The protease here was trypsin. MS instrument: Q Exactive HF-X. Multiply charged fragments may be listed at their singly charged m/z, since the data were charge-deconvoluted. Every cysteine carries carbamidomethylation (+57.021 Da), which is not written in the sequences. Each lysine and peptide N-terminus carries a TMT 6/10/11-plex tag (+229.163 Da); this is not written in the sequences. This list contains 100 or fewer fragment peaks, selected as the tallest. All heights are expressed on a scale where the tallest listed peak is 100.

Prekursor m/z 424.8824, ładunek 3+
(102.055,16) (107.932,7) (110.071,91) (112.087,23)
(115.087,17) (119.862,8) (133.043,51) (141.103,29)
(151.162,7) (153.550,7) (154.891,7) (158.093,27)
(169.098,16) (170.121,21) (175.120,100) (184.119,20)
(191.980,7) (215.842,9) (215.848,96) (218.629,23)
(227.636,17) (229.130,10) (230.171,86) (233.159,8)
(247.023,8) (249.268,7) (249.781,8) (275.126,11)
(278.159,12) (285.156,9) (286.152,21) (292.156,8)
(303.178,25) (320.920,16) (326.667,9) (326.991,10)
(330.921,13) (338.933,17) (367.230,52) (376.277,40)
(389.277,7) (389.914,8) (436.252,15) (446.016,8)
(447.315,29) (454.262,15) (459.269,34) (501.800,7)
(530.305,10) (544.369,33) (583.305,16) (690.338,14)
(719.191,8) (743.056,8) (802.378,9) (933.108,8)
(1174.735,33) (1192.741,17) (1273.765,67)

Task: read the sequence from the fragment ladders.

The 3+ precursor at m/z 424.8824 corresponds to a neutral mass of 1271.625 Da.

The y ladder begins at 19.018 (water plus a proton) and is read from the C-terminus:
y1 175.120: +156.102 = R
y? 303.178: +128.058 = maybe Q, or A + G; order not shown
y? 459.269: +156.091 = maybe R, or G + V; order not shown
y? 530.305: +71.036 = A
y? 690.338: +160.033 = C(+57.02)
The last y ion falls 582.29 short of MH+, which corresponds to residues left unassigned

b ions: N-terminus first, starting mass one proton (1.007):
b1 367.230: +366.223 = H with the terminal +229.16
b2 454.262: +87.032 = S
b3 583.305: +129.043 = E

Partial sequence: HSECA(156.091 Da)(128.058 Da)R.

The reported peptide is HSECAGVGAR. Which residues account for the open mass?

GV weighs 156.090, for the gap of 156.091.
GA weighs 128.059, for the gap of 128.058.
Calculated mass 1271.624 Da; observed 1271.625 Da.

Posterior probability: 99%
What each peak is: imm. E at 102.055; imm. H at 110.071; imm. R-NH3 at 112.087; imm. C(cam) at 133.043; y1-NH3 at 158.093; y1 at 175.120; b1²⁺ at 184.119; b2-H2O²⁺ at 218.629; b2²⁺ at 227.636; y2-NH3 at 229.130; whole tag at 230.171; int(AGVG) at 285.156; y3-NH3 at 286.152; b3²⁺ at 292.156; y3 at 303.178; b1 at 367.230; b2-H2O at 436.252; b2 at 454.262; y5 at 459.269; y6 at 530.305; b3 at 583.305; y7 at 690.338